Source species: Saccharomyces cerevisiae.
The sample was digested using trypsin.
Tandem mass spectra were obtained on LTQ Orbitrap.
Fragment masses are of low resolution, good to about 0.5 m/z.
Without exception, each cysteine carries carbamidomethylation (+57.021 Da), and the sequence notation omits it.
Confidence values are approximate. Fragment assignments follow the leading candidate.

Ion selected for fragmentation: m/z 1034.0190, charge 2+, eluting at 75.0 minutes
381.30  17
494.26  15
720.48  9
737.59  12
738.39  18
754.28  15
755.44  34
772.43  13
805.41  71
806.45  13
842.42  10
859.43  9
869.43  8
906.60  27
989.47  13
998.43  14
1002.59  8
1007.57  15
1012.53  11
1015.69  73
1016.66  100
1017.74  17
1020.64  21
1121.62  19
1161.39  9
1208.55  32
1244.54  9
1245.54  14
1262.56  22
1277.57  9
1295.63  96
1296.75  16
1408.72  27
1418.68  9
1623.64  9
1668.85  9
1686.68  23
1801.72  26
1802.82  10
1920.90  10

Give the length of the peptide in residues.
Its length is 19 residues.

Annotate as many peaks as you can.
381.30 is y3+ | 494.26 is y4+ | 805.41 is y7+ | 906.60 is y8+ | 1020.64 is y9+ | 1121.62 is y10+ | 1208.55 is y11+ | 1295.63 is y12+ | 1408.72 is y13+ | 1623.64 is y15+ | 772.43 is b7+ | 859.43 is b8+ | 1161.39 is b11+ | 1262.56 is b12+ | 1686.68 is b16+ | 1801.72 is b17+ | 1002.59 is y9-H2O+ | 1277.57 is y12-H2O+ | 754.28 is b7-H2O+ | 755.44 is b7-NH3+ | 842.42 is b8-NH3+ | 1244.54 is b12-H2O+ | 1245.54 is b12-NH3+ | 1668.85 is b16-H2O+ | 806.45 is y7+ iso1 | 1296.75 is y12+ iso1 | 1802.82 is b17+ iso1

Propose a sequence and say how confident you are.
NNNTSQISSTNTPDVIDLK[+6.0201], confident

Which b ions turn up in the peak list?
b7, b8, b11, b12, b16 and b17.

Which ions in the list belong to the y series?
y3, y4, y7, y8, y9, y10, y11, y12, y13 and y15.